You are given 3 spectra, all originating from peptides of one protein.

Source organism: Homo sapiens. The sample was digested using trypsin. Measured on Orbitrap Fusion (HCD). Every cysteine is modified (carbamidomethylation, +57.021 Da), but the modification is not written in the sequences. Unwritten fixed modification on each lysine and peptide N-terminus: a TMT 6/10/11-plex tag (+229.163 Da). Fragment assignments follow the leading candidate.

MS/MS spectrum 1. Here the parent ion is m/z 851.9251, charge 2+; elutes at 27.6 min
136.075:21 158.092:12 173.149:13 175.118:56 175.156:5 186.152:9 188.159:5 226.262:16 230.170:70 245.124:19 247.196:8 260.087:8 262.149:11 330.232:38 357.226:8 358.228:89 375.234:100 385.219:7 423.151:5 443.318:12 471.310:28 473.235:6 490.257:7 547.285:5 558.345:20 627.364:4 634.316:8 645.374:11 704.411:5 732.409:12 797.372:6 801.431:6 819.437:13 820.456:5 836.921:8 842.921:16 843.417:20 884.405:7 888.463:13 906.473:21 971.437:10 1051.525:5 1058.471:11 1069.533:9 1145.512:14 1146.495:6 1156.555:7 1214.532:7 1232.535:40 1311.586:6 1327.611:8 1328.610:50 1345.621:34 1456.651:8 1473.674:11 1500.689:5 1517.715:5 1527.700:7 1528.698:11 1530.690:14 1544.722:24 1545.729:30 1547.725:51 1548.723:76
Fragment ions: [(136.08, "imm(Y)"), (158.09, "y1-NH3"), (175.12, "y1"), (230.17, "intact tag"), (245.12, "y2-NH3"), (260.09, "internal SGD"), (262.15, "y2"), (330.23, "a1"), (357.23, "y3-H2O"), (358.23, "b1"), (375.23, "y3"), (423.15, "internal YSGD"), (443.32, "a2"), (471.31, "b2"), (473.24, "y4-NH3"), (490.26, "y4"), (547.29, "y5"), (558.35, "b3"), (627.36, "b4-H2O"), (634.32, "y6"), (645.37, "b4"), (704.41, "a5"), (732.41, "b5"), (797.37, "y7"), (801.43, "b6-H2O"), (819.44, "b6"), (842.92, "p-H2O++"), (843.42, "p-NH3++"), (884.41, "y8"), (888.46, "b7-H2O"), (906.47, "b7"), (971.44, "y9"), (1051.53, "b8-H2O"), (1058.47, "y10"), (1069.53, "b8"), (1145.51, "y11"), (1156.56, "b9"), (1214.53, "y12-H2O"), (1232.54, "y12"), (1311.59, "b11-NH3"), (1327.61, "y13-H2O"), (1328.61, "b11"), (1345.62, "y13")]
Proposed sequence: QLSSSSSYSGDISR
Conf.: 0.99
Lower-ranked matches: none in contention

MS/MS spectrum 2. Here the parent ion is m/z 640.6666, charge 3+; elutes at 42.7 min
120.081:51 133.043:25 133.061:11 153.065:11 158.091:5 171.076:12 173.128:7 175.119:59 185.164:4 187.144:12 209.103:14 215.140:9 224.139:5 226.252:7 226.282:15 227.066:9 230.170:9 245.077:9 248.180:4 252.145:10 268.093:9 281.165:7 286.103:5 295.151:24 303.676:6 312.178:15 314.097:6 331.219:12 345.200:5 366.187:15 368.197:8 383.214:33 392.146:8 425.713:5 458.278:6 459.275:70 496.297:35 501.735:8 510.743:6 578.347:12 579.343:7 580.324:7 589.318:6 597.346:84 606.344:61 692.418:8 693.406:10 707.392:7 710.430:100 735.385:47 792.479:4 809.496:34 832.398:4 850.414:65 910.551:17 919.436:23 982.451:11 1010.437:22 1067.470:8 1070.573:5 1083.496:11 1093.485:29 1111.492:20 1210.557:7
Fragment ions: [(120.08, "imm(F)"), (133.04, "imm(C(cam))"), (158.09, "y1-NH3"), (175.12, "y1"), (187.14, "internal LT-CO"), (209.10, "internal AH"), (215.14, "internal LT"), (227.07, "internal ED-H2O"), (230.17, "intact tag"), (245.08, "internal ED"), (295.15, "y2-NH3"), (312.18, "y2"), (331.22, "b1"), (366.19, "y3-NH3"), (383.21, "y3"), (392.15, "internal FED"), (459.28, "b2"), (496.30, "y4"), (578.35, "a3"), (580.32, "y5-NH3"), (589.32, "b3-NH3"), (597.35, "y5"), (606.34, "b3"), (692.42, "y6-H2O"), (693.41, "y6-NH3"), (707.39, "a4"), (710.43, "y6"), (735.39, "b4"), (809.50, "y7"), (832.40, "b5-H2O"), (850.41, "b5"), (910.55, "y8"), (982.45, "a6"), (1010.44, "b6"), (1070.57, "y9"), (1083.50, "a7"), (1093.49, "b7-H2O"), (1111.49, "b7"), (1210.56, "b8")]
Proposed sequence: TQFEDCTVLTIAHR
Conf.: 0.99
Lower-ranked matches: none in contention

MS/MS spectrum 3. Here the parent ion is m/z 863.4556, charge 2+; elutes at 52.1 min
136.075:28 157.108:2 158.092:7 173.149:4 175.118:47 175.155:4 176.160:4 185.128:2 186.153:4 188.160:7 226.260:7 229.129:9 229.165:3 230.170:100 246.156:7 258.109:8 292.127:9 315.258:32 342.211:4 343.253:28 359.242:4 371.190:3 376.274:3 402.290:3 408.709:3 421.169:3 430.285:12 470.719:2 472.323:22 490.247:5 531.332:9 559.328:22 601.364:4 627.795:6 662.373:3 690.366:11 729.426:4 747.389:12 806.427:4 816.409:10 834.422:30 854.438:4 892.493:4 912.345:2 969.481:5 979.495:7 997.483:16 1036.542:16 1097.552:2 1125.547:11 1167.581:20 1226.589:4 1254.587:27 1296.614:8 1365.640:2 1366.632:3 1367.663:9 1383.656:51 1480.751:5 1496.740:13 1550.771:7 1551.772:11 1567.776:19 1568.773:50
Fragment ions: [(136.08, "imm(Y)"), (157.11, "y1-H2O"), (158.09, "y1-NH3"), (175.12, "y1"), (185.13, "internal LA"), (229.13, "y2-NH3"), (230.17, "intact tag"), (246.16, "y2"), (258.11, "internal QE"), (292.13, "internal YQ"), (315.26, "a1"), (342.21, "y3-NH3"), (343.25, "b1"), (359.24, "y3"), (371.19, "internal QEL"), (402.29, "a2"), (421.17, "internal YQE"), (430.29, "b2"), (472.32, "y4"), (531.33, "a3"), (559.33, "b3"), (601.36, "y5"), (662.37, "a4"), (690.37, "b4"), (729.43, "y6"), (747.39, "b5"), (806.43, "a6"), (816.41, "b6-H2O"), (834.42, "b6"), (892.49, "y7"), (997.48, "b7"), (1036.54, "y9"), (1097.55, "a8"), (1125.55, "b8"), (1167.58, "y10"), (1226.59, "a9"), (1254.59, "b9"), (1296.61, "y11"), (1365.64, "y12-H2O"), (1366.63, "y12-NH3"), (1367.66, "b10"), (1383.66, "y12"), (1480.75, "b11")]
Proposed sequence: ISEMGSYQELLAR
Conf.: 0.99
Lower-ranked matches: none in contention

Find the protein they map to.
Multidrug resistance-associated protein 1 (ABCC1, P33527).